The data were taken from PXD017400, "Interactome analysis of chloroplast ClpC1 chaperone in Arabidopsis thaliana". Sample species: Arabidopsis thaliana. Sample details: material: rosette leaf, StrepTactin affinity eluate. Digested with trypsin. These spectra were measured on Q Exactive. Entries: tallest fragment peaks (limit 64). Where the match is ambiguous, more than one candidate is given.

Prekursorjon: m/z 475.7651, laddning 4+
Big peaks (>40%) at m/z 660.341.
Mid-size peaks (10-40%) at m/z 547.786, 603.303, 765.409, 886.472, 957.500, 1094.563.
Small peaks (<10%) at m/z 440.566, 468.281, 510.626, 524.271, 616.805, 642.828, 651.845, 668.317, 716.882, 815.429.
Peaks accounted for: y11^3 440.566, b5 468.281, y4 524.271, y9^2 547.786, y10-NH3^2 603.303, y11^2 660.341, int PQHAAY 668.317, y12^2 716.882, y13^2 765.409, y6 815.429, y7 886.472, y8 957.500, y9 1094.563
First choice: TGLVPLPQHAAYKEFTK 99%
Elemental formula: C89H138N22O24
Theoretical neutral mass: 1899.0254 Da
Precursor error: +3.1 ppm